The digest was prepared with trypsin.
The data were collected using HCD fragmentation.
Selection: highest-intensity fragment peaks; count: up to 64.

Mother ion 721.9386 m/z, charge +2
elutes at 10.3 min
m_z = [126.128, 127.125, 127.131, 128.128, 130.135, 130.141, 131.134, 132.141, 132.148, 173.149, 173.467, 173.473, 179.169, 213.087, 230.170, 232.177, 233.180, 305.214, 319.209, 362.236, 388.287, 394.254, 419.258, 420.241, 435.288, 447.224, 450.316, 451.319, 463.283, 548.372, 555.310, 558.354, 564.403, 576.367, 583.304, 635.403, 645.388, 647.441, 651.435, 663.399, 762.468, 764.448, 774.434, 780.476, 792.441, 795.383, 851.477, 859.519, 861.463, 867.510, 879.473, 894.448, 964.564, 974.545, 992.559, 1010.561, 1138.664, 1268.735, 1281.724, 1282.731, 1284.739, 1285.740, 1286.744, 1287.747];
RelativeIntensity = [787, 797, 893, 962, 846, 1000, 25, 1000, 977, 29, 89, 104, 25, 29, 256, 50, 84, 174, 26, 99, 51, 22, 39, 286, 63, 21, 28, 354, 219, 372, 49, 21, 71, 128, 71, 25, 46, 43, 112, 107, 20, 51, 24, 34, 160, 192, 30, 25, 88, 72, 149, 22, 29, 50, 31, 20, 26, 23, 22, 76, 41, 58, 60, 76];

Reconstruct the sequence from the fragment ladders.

Precursor (2+) at m/z 721.9386: neutral mass 1441.863 Da.

y series (read from the C-terminus; start 19.018, water plus a proton):
y1 451.319: +432.301 = K(+304.21)
y2 564.403: +113.084 = L/I
y3 651.435: +87.032 = S
y4 780.476: +129.041 = E
y5 867.510: +87.034 = S
Whole peptide (MH+) minus the last y ion: 575.36 = a gap that this step does not resolve

Stepping through the b ions from the N-terminus, beginning from a proton (1.007):
b1 362.236: +361.229 = G with the terminal +304.21
b2 463.283: +101.047 = T
b3 576.367: +113.084 = L/I
b4 663.399: +87.032 = S
b5 792.441: +129.042 = E
b6 879.473: +87.032 = S
b7 992.559: +113.086 = L/I
From the last b ion up to MH+ less water: 432.30 = K(+304.21)

(itraq8)-GTLSESIK(itraq8) is the matched peptide, and its calculated mass is 1441.860 Da. Telling L from I takes more than these masses.

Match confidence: 99%
Interpreted peaks:
intact tag 305.214
b1 362.236
a2 435.288
y1 451.319
b2 463.283
a3 548.372
b3-H2O 558.354
y2 564.403
b3 576.367
a4 635.403
b4-H2O 645.388
y3 651.435
b4 663.399
y4-H2O 762.468
a5 764.448
b5-H2O 774.434
y4 780.476
b5 792.441
a6 851.477
b6-H2O 861.463
y5 867.510
b6 879.473
a7 964.564
b7-H2O 974.545
b7 992.559